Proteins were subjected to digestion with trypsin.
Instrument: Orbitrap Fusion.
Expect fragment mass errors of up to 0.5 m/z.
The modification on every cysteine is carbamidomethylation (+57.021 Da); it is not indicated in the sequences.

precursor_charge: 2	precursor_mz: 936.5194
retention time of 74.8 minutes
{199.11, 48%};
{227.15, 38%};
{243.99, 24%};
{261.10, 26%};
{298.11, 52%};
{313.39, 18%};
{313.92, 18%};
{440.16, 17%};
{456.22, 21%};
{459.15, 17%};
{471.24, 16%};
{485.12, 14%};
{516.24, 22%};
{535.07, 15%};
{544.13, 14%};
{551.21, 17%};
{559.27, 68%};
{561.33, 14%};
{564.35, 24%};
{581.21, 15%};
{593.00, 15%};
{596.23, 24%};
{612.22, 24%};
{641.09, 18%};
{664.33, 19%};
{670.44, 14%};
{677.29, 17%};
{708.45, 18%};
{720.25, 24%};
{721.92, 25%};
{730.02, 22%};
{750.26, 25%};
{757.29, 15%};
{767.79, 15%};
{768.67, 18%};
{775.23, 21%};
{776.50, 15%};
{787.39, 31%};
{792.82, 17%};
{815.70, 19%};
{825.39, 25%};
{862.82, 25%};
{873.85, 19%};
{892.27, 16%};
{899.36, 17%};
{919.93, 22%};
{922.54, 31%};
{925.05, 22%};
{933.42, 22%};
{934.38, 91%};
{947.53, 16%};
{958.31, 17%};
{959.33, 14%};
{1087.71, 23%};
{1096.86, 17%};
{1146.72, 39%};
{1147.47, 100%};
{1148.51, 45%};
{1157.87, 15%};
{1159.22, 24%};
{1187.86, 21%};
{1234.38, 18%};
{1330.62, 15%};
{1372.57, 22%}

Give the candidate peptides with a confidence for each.
LIAADQLNVFDILNANK, 99%

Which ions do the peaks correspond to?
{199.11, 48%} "a2";
{227.15, 38%} "b2";
{243.99, 24%} "?";
{261.10, 26%} "y2";
{298.11, 52%} "b3";
{313.39, 18%} "?";
{313.92, 18%} "?";
{440.16, 17%} "?";
{456.22, 21%} "a5";
{459.15, 17%} "?";
{471.24, 16%} "?";
{485.12, 14%} "?";
{516.24, 22%} "?";
{535.07, 15%} "?";
{544.13, 14%} "?";
{551.21, 17%} "?";
{559.27, 68%} "y5";
{561.33, 14%} "?";
{564.35, 24%} "?";
{581.21, 15%} "?";
{593.00, 15%} "?";
{596.23, 24%} "?";
{612.22, 24%} "b6";
{641.09, 18%} "?";
{664.33, 19%} "?";
{670.44, 14%} "?";
{677.29, 17%} "?";
{708.45, 18%} "?";
{720.25, 24%} "?";
{721.92, 25%} "?";
{730.02, 22%} "?";
{750.26, 25%} "?";
{757.29, 15%} "?";
{767.79, 15%} "?";
{768.67, 18%} "?";
{775.23, 21%} "?";
{776.50, 15%} "?";
{787.39, 31%} "y7";
{792.82, 17%} "?";
{815.70, 19%} "?";
{825.39, 25%} "?";
{862.82, 25%} "?";
{873.85, 19%} "?";
{892.27, 16%} "?";
{899.36, 17%} "?";
{919.93, 22%} "?";
{922.54, 31%} "?";
{925.05, 22%} "?";
{933.42, 22%} "?";
{934.38, 91%} "y8";
{947.53, 16%} "?";
{958.31, 17%} "?";
{959.33, 14%} "?";
{1087.71, 23%} "?";
{1096.86, 17%} "?";
{1146.72, 39%} "?";
{1147.47, 100%} "y10";
{1148.51, 45%} "y10 isotope";
{1157.87, 15%} "?";
{1159.22, 24%} "?";
{1187.86, 21%} "?";
{1234.38, 18%} "?";
{1330.62, 15%} "?";
{1372.57, 22%} "?"

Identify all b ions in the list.
b2, b3 and b6.